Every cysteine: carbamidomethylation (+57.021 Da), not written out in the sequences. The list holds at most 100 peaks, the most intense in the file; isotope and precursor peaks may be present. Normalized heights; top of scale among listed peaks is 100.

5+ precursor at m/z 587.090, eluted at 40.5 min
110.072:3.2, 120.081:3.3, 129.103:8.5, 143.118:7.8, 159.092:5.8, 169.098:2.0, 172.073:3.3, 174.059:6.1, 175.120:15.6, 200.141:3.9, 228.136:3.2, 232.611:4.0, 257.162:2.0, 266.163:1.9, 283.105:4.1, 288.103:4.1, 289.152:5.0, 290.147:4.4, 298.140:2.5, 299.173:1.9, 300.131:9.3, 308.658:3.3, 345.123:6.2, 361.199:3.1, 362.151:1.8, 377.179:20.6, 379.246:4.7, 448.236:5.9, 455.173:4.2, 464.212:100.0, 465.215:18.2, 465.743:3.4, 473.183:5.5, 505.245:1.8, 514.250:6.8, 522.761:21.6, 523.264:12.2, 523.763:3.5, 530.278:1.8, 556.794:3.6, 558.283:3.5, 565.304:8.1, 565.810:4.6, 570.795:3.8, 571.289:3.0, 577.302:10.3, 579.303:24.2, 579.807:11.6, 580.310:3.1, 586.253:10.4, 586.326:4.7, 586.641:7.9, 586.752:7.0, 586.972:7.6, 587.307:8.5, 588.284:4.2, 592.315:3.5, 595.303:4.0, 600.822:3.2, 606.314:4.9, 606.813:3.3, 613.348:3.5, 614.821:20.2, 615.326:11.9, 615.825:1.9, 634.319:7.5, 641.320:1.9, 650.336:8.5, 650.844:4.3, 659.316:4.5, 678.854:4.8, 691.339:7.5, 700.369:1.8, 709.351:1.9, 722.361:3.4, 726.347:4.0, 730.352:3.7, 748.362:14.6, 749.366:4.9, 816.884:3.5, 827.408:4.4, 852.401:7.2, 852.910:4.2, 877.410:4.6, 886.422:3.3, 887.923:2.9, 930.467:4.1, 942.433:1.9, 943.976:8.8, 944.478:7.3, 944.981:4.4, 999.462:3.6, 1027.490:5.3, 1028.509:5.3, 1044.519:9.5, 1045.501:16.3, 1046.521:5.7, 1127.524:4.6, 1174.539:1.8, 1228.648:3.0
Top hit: KHLFSSTENLAAGSWKEPAEGGGLSSDR
ID confidence: 90%
Modified residues: none
Elemental formula: C126H195N37O44
Calculated mass: 2930.4159 Da
Matched intensity: 72%
Backbone bonds with an ion: 22 of 27
Taxon: Homo sapiens
Neutral mass: 2930.414 Da
Matched peaks: 110.072 = imm(H), 120.081 = imm(F), 159.092 = imm(W), 169.098 = int PA, 172.073 = int GGG, 175.120 = y1, 200.141 = int NL-CO, 228.136 = int NL, 232.611 = y4++, 266.163 = b2, 289.152 = y5++, 290.147 = y2, 298.140 = int EPA, 299.173 = int NLA, 308.658 = y6-H2O++, 377.179 = y3, 379.246 = b3, 464.212 = y4, 465.215 = y4 isotope, 465.743 = b8++, 514.250 = b9-NH3++, 522.761 = b9++, 523.264 = b9++ isotope, 523.763 = b9++ 2nd isotope, 570.795 = b10-NH3++, 577.302 = y5, 579.303 = b10++, 579.807 = b10++ isotope, 580.310 = b10++ 2nd isotope, 606.314 = b11-NH3++, 606.813 = b11-NH3++ isotope, 613.348 = b5, 614.821 = b11++, 615.326 = b11++ isotope, 615.825 = b11++ 2nd isotope, 634.319 = y6, 650.336 = b12++, 650.844 = b12++ isotope, 678.854 = b13++, 691.339 = y7, 700.369 = b6, 722.361 = b14++, 730.352 = y8-H2O, 748.362 = y8, 749.366 = y8 isotope, 816.884 = y16++, 852.401 = y17++, 852.910 = y17++ isotope, 877.410 = y9, 887.923 = y18++, 930.467 = b8, 943.976 = b17++, 944.478 = b17++ isotope, 944.981 = b17++ 2nd isotope, 1027.490 = b9-NH3, 1044.519 = b9, 1045.501 = y11, 1174.539 = y12, 1228.648 = b11

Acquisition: organism=Homo sapiens. Digestion protease: trypsin. Fragmentation was carried out by HCD.